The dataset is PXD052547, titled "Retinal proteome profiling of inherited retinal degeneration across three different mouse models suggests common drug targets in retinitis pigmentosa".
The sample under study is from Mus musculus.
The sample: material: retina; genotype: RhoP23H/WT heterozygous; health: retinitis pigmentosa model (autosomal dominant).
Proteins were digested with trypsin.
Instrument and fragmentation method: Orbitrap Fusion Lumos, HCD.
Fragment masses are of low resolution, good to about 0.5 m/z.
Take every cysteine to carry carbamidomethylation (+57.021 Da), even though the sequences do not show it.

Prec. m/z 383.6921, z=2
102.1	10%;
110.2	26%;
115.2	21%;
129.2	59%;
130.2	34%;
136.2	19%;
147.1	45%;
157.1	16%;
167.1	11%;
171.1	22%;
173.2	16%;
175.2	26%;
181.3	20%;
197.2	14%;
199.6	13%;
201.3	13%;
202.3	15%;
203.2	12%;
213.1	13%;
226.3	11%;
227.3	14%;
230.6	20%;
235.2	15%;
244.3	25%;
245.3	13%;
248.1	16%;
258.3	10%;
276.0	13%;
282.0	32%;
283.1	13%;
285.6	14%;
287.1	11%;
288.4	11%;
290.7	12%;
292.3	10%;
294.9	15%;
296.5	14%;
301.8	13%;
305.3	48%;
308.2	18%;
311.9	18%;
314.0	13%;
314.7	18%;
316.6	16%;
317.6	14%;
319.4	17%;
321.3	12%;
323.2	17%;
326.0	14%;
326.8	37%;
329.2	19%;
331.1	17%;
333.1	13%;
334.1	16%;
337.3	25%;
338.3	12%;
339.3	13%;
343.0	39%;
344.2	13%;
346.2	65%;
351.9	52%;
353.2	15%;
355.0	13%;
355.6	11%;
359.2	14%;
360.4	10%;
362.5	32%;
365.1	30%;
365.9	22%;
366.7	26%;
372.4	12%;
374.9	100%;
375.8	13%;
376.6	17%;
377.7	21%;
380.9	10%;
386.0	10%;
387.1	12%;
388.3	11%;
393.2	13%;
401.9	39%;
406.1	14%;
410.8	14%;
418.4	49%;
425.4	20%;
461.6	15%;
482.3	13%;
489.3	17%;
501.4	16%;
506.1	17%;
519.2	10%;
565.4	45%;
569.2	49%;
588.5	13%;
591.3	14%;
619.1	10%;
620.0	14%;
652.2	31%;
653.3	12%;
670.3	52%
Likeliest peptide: GGSM(ox)LGTK - confident
Calculated monoisotopic mass: 765.3691 Da; Precursor error: +0.7 ppm; Share of listed intensity explained: 22%; Protein: ATP-dependent 6-phosphofructokinase, liver type (Pfkl, P12382); Protein positions: 462-469; Order not fixed by the main ion series: none
Fragment assignments: 374.9 [parent-H2O++], 129.2 [y1-H2O], 418.4 [y4], 305.3 [y3], 147.1 [y1], 565.4 [y5], 326.8 [y6++], 652.2 [y6], 115.2 [b2], 653.3 [y6 isotope], 519.2 [b6]